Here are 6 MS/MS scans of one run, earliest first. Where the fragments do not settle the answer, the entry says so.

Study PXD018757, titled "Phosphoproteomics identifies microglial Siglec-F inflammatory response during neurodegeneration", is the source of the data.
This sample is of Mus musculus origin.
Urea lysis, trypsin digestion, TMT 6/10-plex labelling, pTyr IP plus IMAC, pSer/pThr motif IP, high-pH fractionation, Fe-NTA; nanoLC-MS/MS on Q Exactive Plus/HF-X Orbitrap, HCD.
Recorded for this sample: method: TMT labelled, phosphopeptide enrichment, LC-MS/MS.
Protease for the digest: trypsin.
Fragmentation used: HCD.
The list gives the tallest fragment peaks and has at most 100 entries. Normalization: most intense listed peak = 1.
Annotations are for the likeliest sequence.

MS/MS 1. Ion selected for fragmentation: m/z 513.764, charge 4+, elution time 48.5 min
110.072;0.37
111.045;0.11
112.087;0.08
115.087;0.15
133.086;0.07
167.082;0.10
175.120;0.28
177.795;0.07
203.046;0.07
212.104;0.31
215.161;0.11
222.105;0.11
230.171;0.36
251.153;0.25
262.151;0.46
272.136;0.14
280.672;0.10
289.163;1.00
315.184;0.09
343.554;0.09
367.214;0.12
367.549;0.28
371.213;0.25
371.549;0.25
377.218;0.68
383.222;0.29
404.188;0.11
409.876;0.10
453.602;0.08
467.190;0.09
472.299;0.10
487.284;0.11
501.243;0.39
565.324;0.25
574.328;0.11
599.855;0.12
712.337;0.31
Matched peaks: y1 +R (175.120), y2 +N (289.163), y3 +D (404.188), y4 +P (501.243), y6 +PN (712.337), b2^2 +[TMT6plex]-RD (251.153), b6^3 (409.876), y2-17 (272.136), b6-98^2 (565.324), imm R-17 (112.087), tag ion (230.171)
Sequence: [TMT6plex]-RDSS[Phospho]K[TMT6plex]DLPNPDNR (prob. 50%); [TMT6plex]-RDS[Phospho]SK[TMT6plex]DLPNPDNR (prob. 50%)
The fragments leave the site open.

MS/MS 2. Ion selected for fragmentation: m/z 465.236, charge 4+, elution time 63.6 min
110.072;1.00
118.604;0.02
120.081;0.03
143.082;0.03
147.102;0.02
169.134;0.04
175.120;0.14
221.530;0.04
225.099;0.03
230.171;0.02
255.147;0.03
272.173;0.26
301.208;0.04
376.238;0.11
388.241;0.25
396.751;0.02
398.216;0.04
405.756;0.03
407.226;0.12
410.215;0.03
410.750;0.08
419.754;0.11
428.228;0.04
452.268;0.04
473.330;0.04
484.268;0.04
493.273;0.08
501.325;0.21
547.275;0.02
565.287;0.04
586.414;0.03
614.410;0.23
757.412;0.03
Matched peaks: y1 +R (175.120), y2 +P (272.173), b1 +[TMT6plex]-A (301.208), b2 +S (388.241), b3 +L (501.325), b4 +L (614.410), b5^2 +H (376.238), b6^2 +S (419.754), b7^2 +M[Oxidation] (493.273), y2-17 (255.147), y4-98 (428.228), y5-98 (565.287), b6-18^2 (410.750), b7-18^2 (484.268), a3 (473.330), a4 (586.414), internal HS (225.099), imm H (110.072), tag ion (230.171)
Sequence: [TMT6plex]-ASLLHSM[Oxidation]PLHSS[Phospho]PR (prob. 85%); [TMT6plex]-ASLLHSM[Oxidation]PLHS[Phospho]SPR (prob. 15%)
The fragments leave the site open.
Molecular formula: C74[13C]4H130N22[15N]O25PS | Matched intensity: 84%

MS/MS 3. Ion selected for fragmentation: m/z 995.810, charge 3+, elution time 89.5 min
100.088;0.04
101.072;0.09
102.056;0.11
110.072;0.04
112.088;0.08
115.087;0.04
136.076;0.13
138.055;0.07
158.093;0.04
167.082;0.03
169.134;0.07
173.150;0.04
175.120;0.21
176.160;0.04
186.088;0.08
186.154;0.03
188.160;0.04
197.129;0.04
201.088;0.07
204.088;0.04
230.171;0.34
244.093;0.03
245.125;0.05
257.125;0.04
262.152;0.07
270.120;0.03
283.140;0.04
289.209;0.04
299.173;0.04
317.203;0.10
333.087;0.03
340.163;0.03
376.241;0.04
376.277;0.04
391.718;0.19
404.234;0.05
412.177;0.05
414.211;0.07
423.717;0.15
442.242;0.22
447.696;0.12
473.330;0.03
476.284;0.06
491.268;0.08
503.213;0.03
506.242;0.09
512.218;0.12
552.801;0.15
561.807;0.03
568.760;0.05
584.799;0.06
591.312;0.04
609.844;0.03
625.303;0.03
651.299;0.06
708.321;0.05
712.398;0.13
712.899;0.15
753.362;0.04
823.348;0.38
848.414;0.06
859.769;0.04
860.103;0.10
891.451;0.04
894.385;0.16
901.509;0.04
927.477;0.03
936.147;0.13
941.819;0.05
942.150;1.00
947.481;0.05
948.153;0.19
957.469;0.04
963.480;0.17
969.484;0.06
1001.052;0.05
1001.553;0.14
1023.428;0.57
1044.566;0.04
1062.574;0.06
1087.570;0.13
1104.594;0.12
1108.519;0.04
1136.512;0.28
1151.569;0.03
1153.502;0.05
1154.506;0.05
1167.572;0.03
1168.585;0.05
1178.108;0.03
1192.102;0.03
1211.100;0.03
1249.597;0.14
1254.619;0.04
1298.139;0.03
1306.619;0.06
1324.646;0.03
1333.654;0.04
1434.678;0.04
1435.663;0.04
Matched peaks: y1 +R (175.120), y2 +S (262.152), y4 +PM[Oxidation] (506.242), y7^2 +PSR (423.717), b1 +[TMT6plex]-S (317.203), b2 +S (404.234), b3 +S (491.268), b4 +C[Carbamidomethyl] (651.299), b5 +G (708.321), b6 +D (823.348), b7 +A (894.385), b8 +E (1023.428), b9 +L (1136.512), b10 +L (1249.597), b11 +G (1306.619), b12 +Q (1434.678), y1-17 (158.093), y2-17 (245.125), y4-64 (442.242), y7-64^2 (391.718), y11-98 (1168.585), y11-98^2 (584.799), a1 (289.209), a2 (376.241), a9 (1108.519), internal GDA (244.093), internal GQA (257.125), internal LGQ (299.173), internal C[Carbamidomethyl]GD (333.087), imm Q (101.072), imm E (102.056), imm R-17 (112.088), tag ion (230.171)
Sequence: [TMT6plex]-SSSC[Carbamidomethyl]GDAELLGQATLPVGS[Phospho]PSRPM[Oxidation]SR (prob. 95%)
Molecular formula: C116[13C]4H203N35[15N]O46PS2 | Matched intensity: 44%

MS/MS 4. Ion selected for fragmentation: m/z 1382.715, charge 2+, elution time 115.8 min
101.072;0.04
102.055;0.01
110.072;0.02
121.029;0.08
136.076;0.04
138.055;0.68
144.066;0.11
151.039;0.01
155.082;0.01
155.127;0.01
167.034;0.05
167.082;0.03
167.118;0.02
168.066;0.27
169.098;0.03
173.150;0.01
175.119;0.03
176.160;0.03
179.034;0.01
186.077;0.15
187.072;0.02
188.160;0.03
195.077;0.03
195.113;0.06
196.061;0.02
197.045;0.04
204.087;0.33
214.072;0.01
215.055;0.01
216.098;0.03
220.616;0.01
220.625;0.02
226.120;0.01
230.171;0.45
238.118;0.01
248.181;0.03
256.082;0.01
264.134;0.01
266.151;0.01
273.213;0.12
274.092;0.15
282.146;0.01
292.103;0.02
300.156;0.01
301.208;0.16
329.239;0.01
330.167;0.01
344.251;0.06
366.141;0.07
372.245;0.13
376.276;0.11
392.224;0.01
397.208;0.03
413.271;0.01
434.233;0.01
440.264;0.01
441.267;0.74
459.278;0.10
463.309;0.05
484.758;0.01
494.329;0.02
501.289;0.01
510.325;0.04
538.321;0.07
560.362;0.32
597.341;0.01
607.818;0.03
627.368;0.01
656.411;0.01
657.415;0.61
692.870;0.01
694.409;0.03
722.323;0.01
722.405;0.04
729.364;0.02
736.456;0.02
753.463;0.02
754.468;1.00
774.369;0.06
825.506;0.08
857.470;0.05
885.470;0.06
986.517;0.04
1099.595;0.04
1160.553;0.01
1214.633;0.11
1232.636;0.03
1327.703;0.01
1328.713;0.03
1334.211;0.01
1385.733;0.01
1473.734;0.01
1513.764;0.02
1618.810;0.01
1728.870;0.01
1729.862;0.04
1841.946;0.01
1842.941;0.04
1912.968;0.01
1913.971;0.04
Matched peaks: y1 +K[TMT6plex] (376.276), y2 +S (463.309), y3 +P (560.362), y4 +P (657.415), y5 +P (754.468), y6 +A (825.506), b1 +[TMT6plex]-A (301.208), b2 +A (372.245), y5-18 (736.456), b3-98 (441.267), b4-98 (538.321), b6-98 (722.405), b7-98 (885.470), b8-98 (986.517), b9-98 (1099.595), b10-98 (1214.633), b11-98 (1327.703), b15-98 (1728.870), b16-98 (1841.946), a1 (273.213), a2 (344.251), internal PP-28 (167.118), internal AP (169.098), internal GE (187.072), internal PP (195.113), internal SQ (216.098), internal PPS-18 (264.134), internal APP (266.151), internal PPS (282.146), internal LGE (300.156), internal TLD (330.167), imm Q (101.072), imm E (102.055), imm Y (136.076), tag ion (230.171)
Sequence: [TMT6plex]-AAS[Phospho]PPSYTLDLGESQLAPPPSK[TMT6plex] (prob. 45%); [TMT6plex]-AASPPS[Phospho]YTLDLGESQLAPPPSK[TMT6plex] (prob. 30%); [TMT6plex]-AASPPSYT[Phospho]LDLGESQLAPPPSK[TMT6plex] (prob. 20%)
The fragments leave the site open.

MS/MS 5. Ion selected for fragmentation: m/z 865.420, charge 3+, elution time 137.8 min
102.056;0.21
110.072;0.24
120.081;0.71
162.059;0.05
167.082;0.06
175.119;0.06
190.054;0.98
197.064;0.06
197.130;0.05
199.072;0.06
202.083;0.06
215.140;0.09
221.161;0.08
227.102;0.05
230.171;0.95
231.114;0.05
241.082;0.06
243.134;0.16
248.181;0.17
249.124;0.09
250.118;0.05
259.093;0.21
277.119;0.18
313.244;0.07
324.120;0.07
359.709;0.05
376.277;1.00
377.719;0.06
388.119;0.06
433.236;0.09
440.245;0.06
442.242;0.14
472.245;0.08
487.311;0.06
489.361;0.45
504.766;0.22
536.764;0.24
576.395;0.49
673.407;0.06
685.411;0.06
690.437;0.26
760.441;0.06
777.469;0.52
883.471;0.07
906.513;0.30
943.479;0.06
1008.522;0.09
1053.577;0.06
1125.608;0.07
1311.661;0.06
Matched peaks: y1 +K[TMT6plex] (376.277), y2 +L (489.361), y3 +S (576.395), y4 +N (690.437), y5 +S (777.469), y6 +E (906.513), y7 +F (1053.577), y9 +EE (1311.661), b1 +[Acetyl]-M[Oxidation] (190.054), y4-17 (673.407), y5-17 (760.441), b3-98 (388.119), b6-98 (943.479), b6-98^2 (472.245), b7-98^2 (536.764), a1 (162.059), internal SN (202.083), internal EI-28 (215.140), internal EE-18 (241.082), internal EI (243.134), internal EF-28 (249.124), internal EE (259.093), internal EF (277.119), internal K[TMT6plex]E (487.311), internal PTK[TMT6plex]E (685.411), imm E (102.056), imm F (120.081), tag ion (230.171)
Sequence: [Acetyl]-M[Oxidation]ES[Phospho]PTK[TMT6plex]EIEEFESNSLK[TMT6plex] (prob. 95%)
Molecular formula: C103[13C]8H179N22[15N]2O42PS | Matched intensity: 80%

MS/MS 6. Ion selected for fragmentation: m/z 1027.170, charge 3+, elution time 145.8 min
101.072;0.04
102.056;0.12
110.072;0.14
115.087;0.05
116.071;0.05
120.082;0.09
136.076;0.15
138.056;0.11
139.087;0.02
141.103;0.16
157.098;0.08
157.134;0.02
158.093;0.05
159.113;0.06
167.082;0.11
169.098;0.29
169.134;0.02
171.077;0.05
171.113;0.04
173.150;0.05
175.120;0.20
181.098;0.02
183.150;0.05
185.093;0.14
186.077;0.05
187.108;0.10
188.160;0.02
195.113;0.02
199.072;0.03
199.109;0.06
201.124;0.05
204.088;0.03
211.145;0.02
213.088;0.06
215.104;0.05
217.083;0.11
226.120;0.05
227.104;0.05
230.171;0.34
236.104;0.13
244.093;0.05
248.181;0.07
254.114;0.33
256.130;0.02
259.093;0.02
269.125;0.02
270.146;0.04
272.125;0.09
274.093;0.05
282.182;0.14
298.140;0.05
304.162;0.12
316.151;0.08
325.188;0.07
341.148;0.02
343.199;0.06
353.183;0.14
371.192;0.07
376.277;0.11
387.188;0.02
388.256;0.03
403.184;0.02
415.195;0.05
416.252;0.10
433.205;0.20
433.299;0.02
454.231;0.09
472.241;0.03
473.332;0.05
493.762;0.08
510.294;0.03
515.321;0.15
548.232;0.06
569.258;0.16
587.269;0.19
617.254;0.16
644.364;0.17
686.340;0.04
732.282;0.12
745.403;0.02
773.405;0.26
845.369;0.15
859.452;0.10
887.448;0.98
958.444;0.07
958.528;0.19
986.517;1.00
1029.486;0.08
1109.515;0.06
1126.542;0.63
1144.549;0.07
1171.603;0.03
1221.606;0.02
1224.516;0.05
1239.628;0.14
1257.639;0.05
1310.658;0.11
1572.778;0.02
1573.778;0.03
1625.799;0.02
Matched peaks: y1 +R (175.120), y2 +E (304.162), y3 +E (433.205), y4 +D (548.232), y10 (1224.516), b1 +[TMT6plex]-W (416.252), b2 +V (515.321), b3 +E (644.364), b4 +E (773.405), b5 +N (887.448), b6 +V (986.517), b9 +PSS (1257.639), b12 +VTD (1572.778), y1-17 (158.093), y3-18 (415.195), y5-98 (617.254), y6-98 (732.282), y7-98 (845.369), y8-98 (958.444), y9-98 (1029.486), y10-98 (1126.542), y12-98 (1310.658), y15-98 (1625.799), b9-18 (1239.628), a1 (388.256), a5 (859.452), a6 (958.528), internal PA-28 (141.103), internal PS-28 (157.098), internal SV-28 (159.113), internal PS-18 (167.082), internal PA (169.098), internal VA (171.113), internal LP-28 (183.150), internal PS (185.093), internal SV (187.108), internal TD-18 (199.072), internal VT (201.124), internal LP (211.145), internal DV (215.104), internal TD (217.083), internal EN (244.093), internal PSS-18 (254.114), internal EE (259.093), internal PSS (272.125), internal ALP (282.182), internal VTD-18 (298.140), internal VTD (316.151), internal VPSS (371.192), internal TDVA (387.188), internal SVTD (403.184), internal PSSVT (472.241), internal PALLD (510.294), internal PSSVTD (587.269), imm E (102.056), tag ion (230.171), b12+i (1573.778)
Sequence: [TMT6plex]-WVEENVPSSVTDVALPALLDS[Phospho]DEER (prob. 99%)
Molecular formula: C128[13C]4H209N31[15N]O50P | Matched intensity: 76%